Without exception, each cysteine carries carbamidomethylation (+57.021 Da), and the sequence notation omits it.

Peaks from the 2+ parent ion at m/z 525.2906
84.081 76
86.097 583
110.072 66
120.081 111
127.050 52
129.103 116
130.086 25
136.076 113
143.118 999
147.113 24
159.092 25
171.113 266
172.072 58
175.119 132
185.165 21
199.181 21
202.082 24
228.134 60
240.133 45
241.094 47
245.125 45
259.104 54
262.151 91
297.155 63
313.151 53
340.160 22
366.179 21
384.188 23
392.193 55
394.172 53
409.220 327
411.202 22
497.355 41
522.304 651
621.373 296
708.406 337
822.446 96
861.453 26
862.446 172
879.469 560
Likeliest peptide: GLGNSVIFSR - very high, 99%
Modifications: none
Formula: C46H76N14O14
Calculated monoisotopic mass: 1048.5665 Da
Matched intensity: 85%
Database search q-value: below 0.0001
Protein match: Ribosomal eL28/Mak16 domain-containing protein (BJF96_g4611, A0A2J8DQP3)
Residues: 29-38
Taxon: Verticillium dahliae
Order taken from the database: G1-L2
Labelled peaks:
mz,ion
143.12,a2
522.30,y4
86.10,immonium L/I
879.47,y8
708.41,y6
409.22,y3
621.37,y5
171.11,b2
862.45,y8-NH3
175.12,y1
120.08,immonium F
822.45,y7
262.15,y2
228.13,b3
172.07,GN internal
392.19,y3-NH3
259.10,GNS internal
241.09,GNS-H2O internal
245.13,y2-NH3
861.45,y8-H2O
202.08,NS internal
411.20,b5-H2O

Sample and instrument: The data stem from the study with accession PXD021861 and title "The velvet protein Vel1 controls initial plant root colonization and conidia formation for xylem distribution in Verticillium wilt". This one is from Verticillium dahliae JR2. Sample details: strain: JR2; material: mycelium; medium: potato dextrose medium; time: 72 h growth; extract: GFP-Trap affinity pull-down. Digestion was done with trypsin. Analysis was carried out on Q Exactive HF. Note that fragments of known charge are reported as if singly charged.